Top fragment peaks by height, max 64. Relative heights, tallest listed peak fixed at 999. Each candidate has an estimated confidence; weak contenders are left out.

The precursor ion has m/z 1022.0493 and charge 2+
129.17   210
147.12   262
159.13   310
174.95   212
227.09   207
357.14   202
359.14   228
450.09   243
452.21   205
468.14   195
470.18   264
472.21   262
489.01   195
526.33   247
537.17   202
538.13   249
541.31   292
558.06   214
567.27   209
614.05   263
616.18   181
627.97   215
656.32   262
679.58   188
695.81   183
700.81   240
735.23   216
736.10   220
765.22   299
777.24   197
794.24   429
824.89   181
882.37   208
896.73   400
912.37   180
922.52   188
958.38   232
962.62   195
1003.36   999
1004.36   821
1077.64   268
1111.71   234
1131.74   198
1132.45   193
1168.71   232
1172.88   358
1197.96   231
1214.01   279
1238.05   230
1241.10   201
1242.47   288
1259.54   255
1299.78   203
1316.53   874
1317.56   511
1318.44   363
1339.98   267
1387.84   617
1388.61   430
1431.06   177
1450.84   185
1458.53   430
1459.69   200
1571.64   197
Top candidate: LAWTLAAGQQPLQQSTTTK
Probability: 99%
Modified residues: none | Formula: C90H147N25O29 | Precursor error: +2.1 ppm | Explained intensity: 37% | Backbone bonds with an ion: 10 of 18
Matched peaks:
1003.36  y9
1316.53  y12
1387.84  y13
1317.56  y12+i
1458.53  y14
159.13  imm. W
1242.47  y11-NH3
147.12  y1
472.21  b4
656.32  b6
1259.54  y11
450.09  y4
129.17  y1-H2O
567.27  b5-H2O
537.17  y5
1459.69  y14+i
1131.74  y10
1571.64  y15
912.37  b9

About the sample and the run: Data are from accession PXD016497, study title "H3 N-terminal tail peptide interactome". The sample under study is from Xenopus laevis. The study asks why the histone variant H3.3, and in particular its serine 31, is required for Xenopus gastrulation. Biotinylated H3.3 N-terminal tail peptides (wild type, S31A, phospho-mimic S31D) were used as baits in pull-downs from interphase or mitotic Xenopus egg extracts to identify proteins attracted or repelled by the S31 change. Recorded for this sample: material: egg extract; extract: biotinylated H3.3 N-terminal tail peptide pull-down, streptavidin beads. The digest was prepared with trypsin. Peptides were fragmented with HCD and the spectra were recorded on Orbitrap Fusion. Fragments were measured at unit resolution, so match them within 0.5 m/z.